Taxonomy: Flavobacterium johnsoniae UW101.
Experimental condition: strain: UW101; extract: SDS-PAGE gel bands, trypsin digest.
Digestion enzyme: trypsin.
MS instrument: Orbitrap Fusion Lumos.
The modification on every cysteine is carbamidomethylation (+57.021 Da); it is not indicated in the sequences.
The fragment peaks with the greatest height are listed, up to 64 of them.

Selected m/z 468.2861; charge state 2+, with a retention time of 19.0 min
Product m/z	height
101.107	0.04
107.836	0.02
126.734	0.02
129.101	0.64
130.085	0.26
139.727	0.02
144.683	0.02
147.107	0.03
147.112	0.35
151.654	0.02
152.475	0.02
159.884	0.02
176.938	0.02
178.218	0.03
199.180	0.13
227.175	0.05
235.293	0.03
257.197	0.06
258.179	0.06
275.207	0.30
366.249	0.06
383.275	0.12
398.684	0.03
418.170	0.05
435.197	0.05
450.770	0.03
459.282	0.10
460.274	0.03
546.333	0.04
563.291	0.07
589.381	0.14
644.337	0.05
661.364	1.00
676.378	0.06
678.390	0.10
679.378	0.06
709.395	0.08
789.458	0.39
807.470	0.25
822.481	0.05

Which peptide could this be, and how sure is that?
LIRYDKK
Assignment confidence: 0.99

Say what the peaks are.
mz,ion
147.112,y1
275.207,y2
709.395,y5
822.481,y6
227.175,b2
383.275,b3
546.333,b4
661.364,b5
789.458,b6
129.101,y1-H2O
130.085,y1-NH3
257.197,y2-H2O
258.179,y2-NH3
366.249,b3-NH3
644.337,b5-NH3
199.180,a2
459.282,precursor-H2O^2+
435.197,RYD internal
563.291,RYDK internal
101.107,Imm-K

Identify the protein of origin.
DUF3570 domain-containing protein (Fjoh_4468, A5FBF5), residues 73 to 79.

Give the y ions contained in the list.
y1, y2, y5 and y6.

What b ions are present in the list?
b2, b3, b4, b5 and b6.